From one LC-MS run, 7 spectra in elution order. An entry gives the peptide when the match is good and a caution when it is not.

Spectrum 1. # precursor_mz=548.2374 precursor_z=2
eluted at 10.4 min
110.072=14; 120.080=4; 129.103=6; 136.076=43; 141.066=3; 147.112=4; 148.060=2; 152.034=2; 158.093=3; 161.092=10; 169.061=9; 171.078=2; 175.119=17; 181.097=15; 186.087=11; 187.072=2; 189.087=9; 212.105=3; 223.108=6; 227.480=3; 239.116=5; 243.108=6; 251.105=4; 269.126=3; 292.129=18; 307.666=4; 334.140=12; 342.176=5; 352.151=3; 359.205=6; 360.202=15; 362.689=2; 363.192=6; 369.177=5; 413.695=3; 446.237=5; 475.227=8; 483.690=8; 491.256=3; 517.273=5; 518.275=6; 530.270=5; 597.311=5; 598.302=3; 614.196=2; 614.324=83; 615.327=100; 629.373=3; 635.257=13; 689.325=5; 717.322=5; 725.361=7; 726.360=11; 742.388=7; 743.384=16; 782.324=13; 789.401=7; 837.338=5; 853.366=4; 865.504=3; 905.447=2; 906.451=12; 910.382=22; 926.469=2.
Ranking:
  GQGAFC[Carbamidomethyl]N[Deamidated]GQR (prob. 99%)
Marked peaks: 175.119 (y1); 360.202 (y3); 475.227 (y4); 635.257 (y5); 782.324 (y6); 853.366 (y7); 910.382 (y8); 186.087 (b2); 243.108 (b3); 169.061 (b2-NH3); 158.093 (a2); 120.080 (imm. F)

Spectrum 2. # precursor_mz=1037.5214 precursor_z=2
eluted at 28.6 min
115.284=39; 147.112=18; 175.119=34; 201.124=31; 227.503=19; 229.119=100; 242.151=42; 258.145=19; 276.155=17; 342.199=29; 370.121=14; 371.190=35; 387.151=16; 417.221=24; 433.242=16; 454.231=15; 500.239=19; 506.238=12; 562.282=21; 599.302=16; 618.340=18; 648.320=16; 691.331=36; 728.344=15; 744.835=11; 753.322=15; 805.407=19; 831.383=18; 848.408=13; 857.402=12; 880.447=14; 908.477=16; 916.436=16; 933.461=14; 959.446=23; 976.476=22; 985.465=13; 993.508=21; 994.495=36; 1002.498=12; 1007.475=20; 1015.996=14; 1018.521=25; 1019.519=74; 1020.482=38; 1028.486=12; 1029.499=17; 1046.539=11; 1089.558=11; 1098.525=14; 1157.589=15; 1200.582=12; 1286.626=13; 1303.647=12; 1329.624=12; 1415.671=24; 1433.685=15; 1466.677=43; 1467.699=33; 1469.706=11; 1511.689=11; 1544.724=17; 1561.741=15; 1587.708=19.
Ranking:
  VELQEEEQLQREEREK selected as M+2 (prob. 99%)
Marked peaks: 147.112 (y1); 276.155 (y2); 229.119 (b2); 342.199 (b3); 599.302 (b5); 728.344 (b6); 857.402 (b7); 1098.525 (b9); 258.145 (y2-H2O); 201.124 (a2); 371.190 (int ELQ); 387.151 (int QEE)

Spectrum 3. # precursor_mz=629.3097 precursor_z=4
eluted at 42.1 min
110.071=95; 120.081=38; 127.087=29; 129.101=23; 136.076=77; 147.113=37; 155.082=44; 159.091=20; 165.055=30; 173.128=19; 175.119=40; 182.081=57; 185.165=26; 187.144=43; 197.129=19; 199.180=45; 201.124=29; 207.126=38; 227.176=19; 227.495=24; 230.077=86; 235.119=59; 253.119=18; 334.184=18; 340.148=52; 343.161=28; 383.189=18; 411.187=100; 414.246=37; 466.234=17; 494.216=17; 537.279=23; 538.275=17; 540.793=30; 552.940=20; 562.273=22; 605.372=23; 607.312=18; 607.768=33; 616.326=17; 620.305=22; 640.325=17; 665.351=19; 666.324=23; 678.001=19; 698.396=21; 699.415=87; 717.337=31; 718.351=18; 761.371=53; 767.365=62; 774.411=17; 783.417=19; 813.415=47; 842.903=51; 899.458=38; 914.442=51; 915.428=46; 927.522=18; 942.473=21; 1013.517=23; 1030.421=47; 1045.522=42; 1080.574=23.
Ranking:
  GPMAHLLHGVHEQNYIPHVMAY (prob. 99%)
Marked peaks: 182.081 (y1); 253.119 (y2); 717.337 (y6); 155.082 (b2); 494.216 (b5); 1013.517 (b10); 640.325 (b12++); 761.371 (b14++); 842.903 (b15++); 562.273 (b15+++); 899.458 (b16++); 678.001 (b18+++); 127.087 (a2); 334.184 (int PHV); 110.071 (imm. H); 136.076 (imm. Y)

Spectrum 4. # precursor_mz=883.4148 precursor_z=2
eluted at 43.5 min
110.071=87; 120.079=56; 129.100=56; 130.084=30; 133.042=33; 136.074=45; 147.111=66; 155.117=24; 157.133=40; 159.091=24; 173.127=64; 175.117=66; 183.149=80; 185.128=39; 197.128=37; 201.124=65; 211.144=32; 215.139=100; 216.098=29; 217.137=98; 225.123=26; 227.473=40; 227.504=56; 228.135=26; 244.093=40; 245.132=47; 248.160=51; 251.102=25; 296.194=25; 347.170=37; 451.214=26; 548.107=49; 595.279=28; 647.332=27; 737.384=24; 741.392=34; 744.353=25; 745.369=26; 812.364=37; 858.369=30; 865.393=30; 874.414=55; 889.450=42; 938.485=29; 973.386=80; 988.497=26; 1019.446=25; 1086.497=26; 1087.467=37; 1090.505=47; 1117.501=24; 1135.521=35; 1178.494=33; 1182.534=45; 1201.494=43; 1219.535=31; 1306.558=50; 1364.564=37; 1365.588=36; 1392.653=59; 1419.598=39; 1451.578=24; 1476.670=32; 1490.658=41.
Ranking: not identified

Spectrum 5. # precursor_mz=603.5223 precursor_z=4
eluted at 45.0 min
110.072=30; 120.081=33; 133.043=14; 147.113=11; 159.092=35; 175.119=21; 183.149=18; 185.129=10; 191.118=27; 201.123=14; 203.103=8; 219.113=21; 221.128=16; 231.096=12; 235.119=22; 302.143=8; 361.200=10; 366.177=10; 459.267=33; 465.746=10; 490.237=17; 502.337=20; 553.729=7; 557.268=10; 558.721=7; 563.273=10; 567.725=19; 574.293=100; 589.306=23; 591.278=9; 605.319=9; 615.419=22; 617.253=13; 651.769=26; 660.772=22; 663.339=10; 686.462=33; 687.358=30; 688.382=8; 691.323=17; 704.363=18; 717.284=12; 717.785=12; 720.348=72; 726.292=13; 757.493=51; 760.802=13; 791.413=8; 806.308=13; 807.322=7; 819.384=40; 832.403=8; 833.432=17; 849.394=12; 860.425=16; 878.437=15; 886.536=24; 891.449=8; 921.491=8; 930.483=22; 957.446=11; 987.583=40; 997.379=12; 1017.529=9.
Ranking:
  HPDEMSWNHVSMC[Carbamidomethyl]ILN[Deamidated]GGGIR (prob. 80%)
Marked peaks: 175.119 (y1); 459.267 (y5); 574.293 (y6); 235.119 (b2); 997.379 (b8); 567.725 (b9++); 617.253 (b10++); 660.772 (b11++); 726.292 (b12++); 806.308 (b13++); 557.268 (y6-NH3); 849.394 (y15-NH3++); 231.096 (b4-H2O++); 558.721 (b9-H2O++); 651.769 (b11-H2O++); 717.284 (b12-H2O++); 717.785 (b12-NH3++); 110.072 (imm. H); 133.043 (imm. C(cam)); 159.092 (imm. W)

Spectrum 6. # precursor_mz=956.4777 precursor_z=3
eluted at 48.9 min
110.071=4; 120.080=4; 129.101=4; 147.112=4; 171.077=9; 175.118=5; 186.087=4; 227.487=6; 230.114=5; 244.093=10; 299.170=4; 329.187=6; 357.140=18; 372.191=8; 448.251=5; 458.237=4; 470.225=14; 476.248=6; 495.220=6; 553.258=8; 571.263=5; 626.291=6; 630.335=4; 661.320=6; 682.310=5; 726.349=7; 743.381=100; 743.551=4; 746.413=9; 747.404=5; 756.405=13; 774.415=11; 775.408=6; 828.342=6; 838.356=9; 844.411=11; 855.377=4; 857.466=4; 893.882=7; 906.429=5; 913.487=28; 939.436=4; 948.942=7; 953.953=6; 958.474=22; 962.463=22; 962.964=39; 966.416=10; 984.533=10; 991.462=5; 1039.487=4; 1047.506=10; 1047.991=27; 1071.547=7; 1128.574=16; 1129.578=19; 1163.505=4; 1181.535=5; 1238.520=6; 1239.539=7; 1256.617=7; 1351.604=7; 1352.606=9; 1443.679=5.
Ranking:
  GFTGLQGLP[Oxidation]GP[Oxidation]P[Oxidation]GPTGEQGSAGIP[Oxidation]GPFGPR (prob. 20%)
  GFTGLQGLP[Oxidation]GPP[Oxidation]GP[Oxidation]TGEQGSAGIP[Oxidation]GPFGPR (prob. 20%)
The doubt is over which residue is modified.
Marked peaks (top candidate): 175.118 (y1); 329.187 (y3); 630.335 (y6); 743.381 (y7); 372.191 (y7++); 913.487 (y9); 984.533 (y10); 1071.547 (y11); 1128.574 (y12); 1256.617 (y13); 962.463 (y20++); 1047.506 (y22++); 476.248 (b5); 661.320 (b7); 774.415 (b8); 726.349 (y7-NH3); 953.953 (y20-NH3++); 458.237 (b5-H2O); 756.405 (b8-H2O); 448.251 (a5); 746.413 (a8); 171.077 (int P[Oxidation]G); 186.087 (int QG); 299.170 (int GLQ); 120.080 (imm. F); 962.964 (y20++ iso1); 1129.578 (y12 iso1)

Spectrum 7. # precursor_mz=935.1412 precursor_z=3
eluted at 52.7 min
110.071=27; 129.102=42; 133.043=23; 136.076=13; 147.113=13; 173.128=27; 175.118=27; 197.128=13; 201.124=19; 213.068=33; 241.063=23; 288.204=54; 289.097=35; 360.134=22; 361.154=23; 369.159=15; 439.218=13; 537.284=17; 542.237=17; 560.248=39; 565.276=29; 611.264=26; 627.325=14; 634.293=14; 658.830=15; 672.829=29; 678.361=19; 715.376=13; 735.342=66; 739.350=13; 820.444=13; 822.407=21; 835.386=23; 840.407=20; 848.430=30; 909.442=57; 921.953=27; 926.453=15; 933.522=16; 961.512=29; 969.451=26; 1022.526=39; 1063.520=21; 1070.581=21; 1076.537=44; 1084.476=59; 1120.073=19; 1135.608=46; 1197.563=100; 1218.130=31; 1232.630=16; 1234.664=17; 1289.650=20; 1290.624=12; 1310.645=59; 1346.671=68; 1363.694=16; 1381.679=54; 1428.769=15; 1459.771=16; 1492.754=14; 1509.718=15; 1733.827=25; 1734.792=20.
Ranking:
  C[Pyro-carbamidomethyl]PKPVIAAIHGGC[Carbamidomethyl]IGGGVDLITAC[Carbamidomethyl]DIR (prob. 75%)
Marked peaks: 175.118 (y1); 288.204 (y2); 634.293 (y5); 735.342 (y6); 848.430 (y7); 961.512 (y8); 1076.537 (y9); 1232.630 (y11); 1289.650 (y12); 1346.671 (y13); 1733.827 (y17); 1063.520 (y21++); 1120.073 (y22++); 1218.130 (y24++); 241.063 (b2); 369.159 (b3); 565.276 (b5); 678.361 (b6); 820.444 (b8); 933.522 (b9); 1070.581 (b10); 672.829 (b13++); 921.953 (b19++); 213.068 (a2); 537.284 (a5); 197.128 (int PV); 110.071 (imm. H); 133.043 (imm. C(cam))

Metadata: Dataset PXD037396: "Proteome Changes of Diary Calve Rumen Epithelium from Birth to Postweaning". Sampled organism(s): Bos taurus. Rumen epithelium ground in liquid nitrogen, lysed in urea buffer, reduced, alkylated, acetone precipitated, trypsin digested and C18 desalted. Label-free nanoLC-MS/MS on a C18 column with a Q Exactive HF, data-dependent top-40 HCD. Experimental condition: strain: Holstein; material: rumen epithelium. Proteins were digested with trypsin. Tandem mass spectra were obtained on Q Exactive HF by means of HCD fragmentation.